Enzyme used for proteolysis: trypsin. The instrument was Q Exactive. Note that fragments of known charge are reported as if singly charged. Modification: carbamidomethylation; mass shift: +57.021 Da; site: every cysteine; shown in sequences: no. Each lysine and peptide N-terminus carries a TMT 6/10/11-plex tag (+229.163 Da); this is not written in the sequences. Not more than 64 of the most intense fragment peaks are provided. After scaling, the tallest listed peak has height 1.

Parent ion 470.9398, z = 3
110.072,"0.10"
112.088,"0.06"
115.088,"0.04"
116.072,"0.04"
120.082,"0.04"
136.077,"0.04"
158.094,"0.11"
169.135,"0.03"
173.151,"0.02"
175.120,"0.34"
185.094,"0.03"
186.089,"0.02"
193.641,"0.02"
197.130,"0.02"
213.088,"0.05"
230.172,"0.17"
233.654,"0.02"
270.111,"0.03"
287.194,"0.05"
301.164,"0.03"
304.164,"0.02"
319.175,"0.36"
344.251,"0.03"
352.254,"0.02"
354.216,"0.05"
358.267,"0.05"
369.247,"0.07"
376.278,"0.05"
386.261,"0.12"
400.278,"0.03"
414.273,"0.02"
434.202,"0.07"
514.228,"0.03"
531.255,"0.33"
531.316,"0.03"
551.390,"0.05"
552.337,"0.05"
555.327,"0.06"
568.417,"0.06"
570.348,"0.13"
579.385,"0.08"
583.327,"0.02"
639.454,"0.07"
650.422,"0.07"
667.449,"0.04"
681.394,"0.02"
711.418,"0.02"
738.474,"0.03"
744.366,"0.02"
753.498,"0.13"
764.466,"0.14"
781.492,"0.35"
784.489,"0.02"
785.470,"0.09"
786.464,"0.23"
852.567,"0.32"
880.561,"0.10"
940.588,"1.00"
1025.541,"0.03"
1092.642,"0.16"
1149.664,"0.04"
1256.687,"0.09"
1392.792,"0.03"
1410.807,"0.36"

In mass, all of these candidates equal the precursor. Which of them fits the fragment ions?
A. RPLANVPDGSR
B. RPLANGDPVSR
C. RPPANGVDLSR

A - RPLANVPDGSR. The number of matched b and y ions is 12 for A, 7 for B and 4 for C.

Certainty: near certain, 99%
Peak labels: 1410.807 -> precursor, 319.175 -> y3, 781.492 -> b5, 175.120 -> y1, 531.255 -> y5, 852.567 -> a6, 230.172 -> whole tag, 1092.642 -> b8, 764.466 -> b5-NH3, 753.498 -> a5, 158.094 -> y1-NH3, 880.561 -> b6, 579.385 -> b3-NH3, 650.422 -> b4-NH3, 639.454 -> a4, 434.202 -> y4, 112.088 -> immonium R-NH3, 568.417 -> a3, 667.449 -> b4, 1149.664 -> b9, 1025.541 -> y10, 514.228 -> y5-NH3, 270.111 -> internal-PDG, 301.164 -> y3-H2O, 744.366 -> y7, 193.641 -> b1^2+, 233.654 -> b2-NH3^2+